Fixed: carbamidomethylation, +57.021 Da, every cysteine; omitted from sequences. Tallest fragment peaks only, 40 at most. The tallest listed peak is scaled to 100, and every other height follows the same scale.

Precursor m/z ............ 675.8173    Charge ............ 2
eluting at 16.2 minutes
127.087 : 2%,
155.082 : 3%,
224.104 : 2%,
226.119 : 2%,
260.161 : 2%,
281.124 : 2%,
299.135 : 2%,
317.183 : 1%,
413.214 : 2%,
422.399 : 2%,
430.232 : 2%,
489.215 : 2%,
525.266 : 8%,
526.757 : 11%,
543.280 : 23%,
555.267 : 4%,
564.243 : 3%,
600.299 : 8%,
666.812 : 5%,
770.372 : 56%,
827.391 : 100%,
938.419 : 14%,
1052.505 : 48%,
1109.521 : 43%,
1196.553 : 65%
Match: GPSGPQGP[Oxidation]GGP[Oxidation]P[Oxidation]GP[Oxidation]K - 75%
Identified fragments:
127.087 : 2% a(2),
155.082 : 3% b(2),
224.104 : 2% b(3)-H2O,
226.119 : 2% internal-PQ,
260.161 : 2% y(2),
281.124 : 2% b(4)-H2O,
299.135 : 2% b(4),
317.183 : 1% y(3),
413.214 : 2% none,
422.399 : 2% none,
430.232 : 2% y(4),
489.215 : 2% none,
525.266 : 8% none,
526.757 : 11% y(11)²⁺,
543.280 : 23% y(5),
555.267 : 4% y(12)²⁺,
564.243 : 3% b(7)-NH3,
600.299 : 8% y(6),
666.812 : 5% parent-H2O²⁺,
770.372 : 56% y(8),
827.391 : 100% y(9),
938.419 : 14% y(10)-NH3,
1052.505 : 48% y(11),
1109.521 : 43% y(12),
1196.553 : 65% y(13)

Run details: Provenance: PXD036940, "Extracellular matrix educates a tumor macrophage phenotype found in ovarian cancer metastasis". Species of origin: Homo sapiens. Sample conditions: clinical group: ovarian cancer metastasis; extract: ECM enrichment, urea solubilization, trypsin digest. Digestion was done with trypsin. For these measurements the instrument was Q Exactive.